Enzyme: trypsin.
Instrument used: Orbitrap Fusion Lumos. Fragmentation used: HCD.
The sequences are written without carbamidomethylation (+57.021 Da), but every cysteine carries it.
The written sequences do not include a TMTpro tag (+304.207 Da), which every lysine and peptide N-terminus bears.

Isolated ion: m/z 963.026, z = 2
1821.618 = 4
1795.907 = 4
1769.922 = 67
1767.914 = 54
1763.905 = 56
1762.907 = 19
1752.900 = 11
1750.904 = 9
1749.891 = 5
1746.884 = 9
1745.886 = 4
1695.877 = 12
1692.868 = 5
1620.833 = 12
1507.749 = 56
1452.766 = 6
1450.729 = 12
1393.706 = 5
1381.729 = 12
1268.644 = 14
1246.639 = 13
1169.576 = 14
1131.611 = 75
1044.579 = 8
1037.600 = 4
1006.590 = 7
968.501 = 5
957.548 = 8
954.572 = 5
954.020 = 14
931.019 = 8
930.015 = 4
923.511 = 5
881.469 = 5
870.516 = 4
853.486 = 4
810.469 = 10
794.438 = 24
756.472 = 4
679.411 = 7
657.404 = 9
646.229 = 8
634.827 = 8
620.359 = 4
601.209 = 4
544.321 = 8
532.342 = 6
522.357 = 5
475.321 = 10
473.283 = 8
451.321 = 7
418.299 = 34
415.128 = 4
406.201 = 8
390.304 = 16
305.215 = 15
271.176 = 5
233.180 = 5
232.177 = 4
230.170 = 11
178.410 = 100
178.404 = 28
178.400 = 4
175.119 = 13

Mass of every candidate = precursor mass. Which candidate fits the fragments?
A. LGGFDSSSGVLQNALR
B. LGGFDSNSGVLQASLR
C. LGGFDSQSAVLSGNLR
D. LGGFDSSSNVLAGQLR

Selected: D, LGGFDSSSNVLAGQLR. Matching the b and y ions to the spectrum gives 19 for A, 14 for B, 14 for C and 24 for D.

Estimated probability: 99%
Fragment ions:
  175.119 y1
  271.176 y2-17
  305.215 whole tag
  390.304 a1
  418.299 b1
  473.283 y4
  475.321 b2
  532.342 b3
  544.321 y5
  657.404 y6
  679.411 b4
  756.472 y7
  794.438 b5
  853.486 y8-17
  870.516 y8
  881.469 b6
  954.020 p-18^2+
  957.548 y9
  968.501 b7
  1044.579 y10
  1131.611 y11
  1169.576 b9
  1246.639 y12
  1268.644 b10
  1381.729 b11
  1393.706 y13
  1450.729 y14
  1452.766 b12
  1507.749 y15
  1620.833 b14-17